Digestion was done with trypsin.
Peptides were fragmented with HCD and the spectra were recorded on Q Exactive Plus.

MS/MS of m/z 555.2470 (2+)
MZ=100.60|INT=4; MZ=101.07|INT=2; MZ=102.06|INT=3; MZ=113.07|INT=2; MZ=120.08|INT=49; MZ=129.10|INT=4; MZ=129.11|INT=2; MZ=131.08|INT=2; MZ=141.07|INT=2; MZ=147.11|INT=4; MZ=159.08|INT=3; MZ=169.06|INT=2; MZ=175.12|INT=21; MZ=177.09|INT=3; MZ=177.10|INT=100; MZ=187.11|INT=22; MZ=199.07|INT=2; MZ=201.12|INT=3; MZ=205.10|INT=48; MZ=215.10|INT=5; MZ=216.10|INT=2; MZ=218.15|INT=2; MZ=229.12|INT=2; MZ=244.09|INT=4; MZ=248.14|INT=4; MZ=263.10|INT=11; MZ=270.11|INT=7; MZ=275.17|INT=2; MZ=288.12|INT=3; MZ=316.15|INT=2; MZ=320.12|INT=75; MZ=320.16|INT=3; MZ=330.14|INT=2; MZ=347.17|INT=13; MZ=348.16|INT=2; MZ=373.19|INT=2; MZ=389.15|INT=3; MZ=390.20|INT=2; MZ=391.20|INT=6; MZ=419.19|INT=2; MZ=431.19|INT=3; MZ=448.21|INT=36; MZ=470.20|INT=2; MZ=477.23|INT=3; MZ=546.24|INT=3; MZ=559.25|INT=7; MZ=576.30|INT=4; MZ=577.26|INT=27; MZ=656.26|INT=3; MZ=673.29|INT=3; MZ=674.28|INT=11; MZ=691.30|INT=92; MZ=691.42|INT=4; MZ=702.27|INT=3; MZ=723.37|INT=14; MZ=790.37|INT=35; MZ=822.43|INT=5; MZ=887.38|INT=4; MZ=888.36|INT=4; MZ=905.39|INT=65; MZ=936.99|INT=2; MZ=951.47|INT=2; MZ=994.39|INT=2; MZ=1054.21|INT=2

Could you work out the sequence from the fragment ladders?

The precursor's neutral mass is 1108.479 Da, given m/z 555.2470 and charge 2+.

y-ion series, C-terminus onward, starting at 19.018 (water plus a proton):
y1 175.12: +156.10 = R
y3 347.17: +172.05 = maybe D + G; order not shown
y4 448.21: +101.04 = T
y5 577.26: +129.05 = E
y6 691.30: +114.04 = N
y7 790.37: +99.07 = V
y8 905.39: +115.02 = D
What remains between the final y ion and the whole peptide (MH+)? 204.10 = maybe F + G; order not shown

b ions in order from the N-terminus, measured from a proton (1.007):
b2 205.10: +204.09 = maybe F + G; order not shown
b3 320.12: +115.02 = D
b4 419.19: +99.07 = V

Result: (204.09 Da)DVNET(172.05 Da)R, incomplete where a mass is shown.

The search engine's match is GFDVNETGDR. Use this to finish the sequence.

Gap 204.09 -> GF (204.090)
Gap 172.05 -> GD (172.048)
Whole peptide: calculated 1108.479 Da, measured 1108.479.

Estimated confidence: 99%
Identified fragments: a2 at 177.10; y6 at 691.30; b3 at 320.12; y8 at 905.39; immonium F at 120.08; b2 at 205.10; y4 at 448.21; y7 at 790.37; y5 at 577.26; internal DV-CO at 187.11; y1 at 175.12; y3 at 347.17; y6-NH3 at 674.28; internal FD at 263.10; y5-H2O at 559.25; a4 at 391.20; internal DV at 215.10; y8-H2O at 887.38; internal NE at 244.09; y8-NH3 at 888.36; y6-H2O at 673.29; immonium E at 102.06; internal TG at 159.08; internal ETG at 288.12; parent-H2O^2+ at 546.24; y4-NH3 at 431.19; b4 at 419.19; y3-NH3 at 330.14; internal NE-CO at 216.10; internal TG-H2O at 141.07; internal TG-CO at 131.08; immonium R at 129.11